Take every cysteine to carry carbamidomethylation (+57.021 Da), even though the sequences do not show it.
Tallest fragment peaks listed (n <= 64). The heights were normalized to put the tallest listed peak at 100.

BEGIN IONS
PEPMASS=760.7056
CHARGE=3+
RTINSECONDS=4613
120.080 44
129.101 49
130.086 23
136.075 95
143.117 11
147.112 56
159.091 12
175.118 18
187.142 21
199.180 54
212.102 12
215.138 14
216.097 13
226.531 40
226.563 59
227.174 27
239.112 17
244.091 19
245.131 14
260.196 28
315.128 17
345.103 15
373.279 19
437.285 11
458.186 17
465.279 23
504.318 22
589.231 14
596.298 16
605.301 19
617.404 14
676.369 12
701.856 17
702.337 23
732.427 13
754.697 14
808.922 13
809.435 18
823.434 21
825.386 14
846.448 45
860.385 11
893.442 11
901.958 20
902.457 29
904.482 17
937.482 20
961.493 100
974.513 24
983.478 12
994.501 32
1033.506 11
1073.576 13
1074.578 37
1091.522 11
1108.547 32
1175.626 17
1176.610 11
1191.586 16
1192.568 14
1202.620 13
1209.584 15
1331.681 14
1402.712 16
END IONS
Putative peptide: QDAYGETLAEEVKANLEGAGSK [almost certain]
Modified residues: none
Chemical formula: C96H154N26O38
Matched intensity: 35%
Cleavages seen: 11 of 21
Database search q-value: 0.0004
Order taken from the database: Q1-D2, G5-E6, T7-L8, A14-S21
Assigned peaks:
imm. Y: 136.075
y1: 147.112
y1-H2O: 129.101
y9: 846.448
y18^2+ isotope: 902.457
y10: 974.513
y1-NH3: 130.086
y18^2+: 901.958
b2: 244.091
y14^2+: 701.856
b3: 315.128
y14: 1402.712
y13: 1331.681
precursor-H2O^3+: 754.697
a2: 216.097
y11: 1073.576
y16^2+: 808.922
y12: 1202.620
y19^2+: 983.478
b8-H2O: 860.385
y18-NH3^2+: 893.442

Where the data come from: The peptides result from digestion with trypsin. Source instrument: Orbitrap Exploris 480.